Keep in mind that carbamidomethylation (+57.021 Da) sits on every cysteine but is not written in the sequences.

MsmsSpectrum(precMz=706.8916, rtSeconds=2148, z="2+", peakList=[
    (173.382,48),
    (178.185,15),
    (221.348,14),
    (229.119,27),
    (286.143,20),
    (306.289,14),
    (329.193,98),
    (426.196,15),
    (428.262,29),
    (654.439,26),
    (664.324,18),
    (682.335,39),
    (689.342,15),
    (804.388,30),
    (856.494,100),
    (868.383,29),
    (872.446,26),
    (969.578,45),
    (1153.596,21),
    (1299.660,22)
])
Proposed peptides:
1. IDSQISDLLVPGR, 0.99
Modified residues: none
Elemental formula: C61H105N17O21
Theoretical neutral mass: 1411.7671 Da
Precursor error: +1.1 ppm
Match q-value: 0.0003
Organism: Ferrimicrobium acidiphilum
Precursor neutral mass: 1411.769 Da
Order not fixed by the main ion series: I1-D2, S3-Q4, S6-D7, P11-R13
Ion assignments: 329.193 -> y3; 428.262 -> y4; 654.439 -> y6; 856.494 -> y8; 969.578 -> y9; 229.119 -> b2; 872.446 -> b8; 426.196 -> b4-H2O

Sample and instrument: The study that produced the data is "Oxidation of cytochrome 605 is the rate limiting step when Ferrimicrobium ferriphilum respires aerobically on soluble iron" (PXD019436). Species of origin: Ferrimicrobium acidiphilum DSM 19497. Conditions of this sample: strain: DSM 19497; material: cells. The digestion used trypsin. Tandem mass spectra were obtained on Orbitrap Fusion by means of HCD fragmentation.